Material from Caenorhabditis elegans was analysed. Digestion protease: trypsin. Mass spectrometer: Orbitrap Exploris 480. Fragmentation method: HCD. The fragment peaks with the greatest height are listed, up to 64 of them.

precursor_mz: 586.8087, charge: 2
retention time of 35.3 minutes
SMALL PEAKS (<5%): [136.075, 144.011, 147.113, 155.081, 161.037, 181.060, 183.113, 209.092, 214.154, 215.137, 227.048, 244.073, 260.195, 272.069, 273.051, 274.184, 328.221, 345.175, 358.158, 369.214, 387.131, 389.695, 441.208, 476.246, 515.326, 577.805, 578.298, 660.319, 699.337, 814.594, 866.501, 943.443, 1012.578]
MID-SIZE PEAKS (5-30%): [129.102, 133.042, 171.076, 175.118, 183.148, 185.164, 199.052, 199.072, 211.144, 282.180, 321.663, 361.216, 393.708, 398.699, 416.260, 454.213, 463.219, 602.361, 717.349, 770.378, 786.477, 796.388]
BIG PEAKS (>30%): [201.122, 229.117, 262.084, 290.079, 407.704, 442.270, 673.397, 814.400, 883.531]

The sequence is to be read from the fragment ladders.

With m/z 586.8087 and charge 2+, the precursor has a neutral mass of 1171.603 Da.

y-ion ladder, read starting at the C-terminus, from H2O plus a proton (19.018):
y1 175.118: +156.100 = R
y ion 416.260: +241.142 = possibly L/I + Q
y ion 515.326: +99.066 = V
y ion 602.361: +87.035 = S
y ion 673.397: +71.036 = A
y ion 786.477: +113.080 = L/I
y ion 883.531: +97.054 = P
y ion 1012.578: +129.047 = E
Whole peptide (MH+) minus the last y ion: 160.03 = C(+57.02)

b ladder, starting at 1.007 for a proton, read from the N-terminus:
b2 290.079: +289.072 = possibly C(+57.02) + E
b3 387.131: +97.052 = P

Together the steps give C(cam)EPLASV[241.142]R, with each open stretch written as its mass. Each L may be isoleucine.

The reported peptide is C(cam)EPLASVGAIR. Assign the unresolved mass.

GAI weighs 241.143, for the gap of 241.142.
Its calculated mass is 1171.602 Da, and the precursor gives 1171.603.

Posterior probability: 99%
Fragment matches:
- y1, 175.118
- y4, 416.260
- y5, 515.326
- y6, 602.361
- y7, 673.397
- y8, 786.477
- y9, 883.531
- y9++, 442.270
- y10, 1012.578
- b2, 290.079
- b3, 387.131
- y9-NH3, 866.501
- b2-H2O, 272.069
- a1, 133.042
- a2, 262.084
- parent-H2O++, 577.805
- parent-NH3++, 578.298
- PL-CO internal, 183.148
- PL internal, 211.144
- PLA internal, 282.180
- PLAS internal, 369.214